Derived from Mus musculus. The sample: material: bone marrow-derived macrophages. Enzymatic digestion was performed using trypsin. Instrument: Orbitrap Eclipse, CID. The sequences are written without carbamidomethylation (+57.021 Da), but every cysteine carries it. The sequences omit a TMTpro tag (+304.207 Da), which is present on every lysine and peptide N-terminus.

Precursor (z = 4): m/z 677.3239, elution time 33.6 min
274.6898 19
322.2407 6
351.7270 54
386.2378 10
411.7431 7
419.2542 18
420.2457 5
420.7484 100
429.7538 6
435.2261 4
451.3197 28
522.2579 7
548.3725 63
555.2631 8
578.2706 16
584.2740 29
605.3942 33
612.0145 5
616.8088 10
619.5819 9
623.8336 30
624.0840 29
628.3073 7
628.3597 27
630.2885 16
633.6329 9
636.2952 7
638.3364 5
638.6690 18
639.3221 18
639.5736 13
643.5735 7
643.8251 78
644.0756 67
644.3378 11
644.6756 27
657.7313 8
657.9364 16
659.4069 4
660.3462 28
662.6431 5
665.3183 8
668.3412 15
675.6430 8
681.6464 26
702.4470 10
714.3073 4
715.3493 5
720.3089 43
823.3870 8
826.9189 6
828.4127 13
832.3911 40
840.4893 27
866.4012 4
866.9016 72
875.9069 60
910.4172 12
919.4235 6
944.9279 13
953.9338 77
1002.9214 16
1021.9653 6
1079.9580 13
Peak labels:
- 274.6898: y2++
- 351.7270: y4++
- 386.2378: y5-H3PO4++
- 419.2542: b5-H3PO4++
- 429.7538: y6-H3PO4++
- 435.2261: y5++
- 451.3197: y1
- 522.2579: y7++
- 548.3725: y2
- 555.2631: b13+++
- 578.2706: y8-NH3++
- 584.2740: b14+++
- 605.3942: y3
- 616.8088: b8++
- 660.3462: y11-H3PO4++
- 702.4470: y4
- 715.3493: b11-H2O++
- 720.3089: b18+++
- 823.3870: b13-H2O++
- 826.9189: b14-H3PO4++
- 832.3911: b13++
- 866.9016: b14-H2O++
- 875.9069: b14++
- 910.4172: b15-H2O++
- 919.4235: b15++
- 953.9338: b16-H3PO4++
- 1002.9214: b16++
- 1079.9580: b18++
ID: VRAHS(ph)PAEGASSESSS(ph)PGPK [95%]
Theoretical neutral mass: 2705.2708 Da
Mass error: -1.6 ppm
Intensity explained: 52%
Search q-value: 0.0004
From protein: Folliculin (Flcn, Q8QZS3)
Location: 58-77
Observed mass: 2705.266 Da
Order not fixed by the main ion series: V1-E8, G9-E13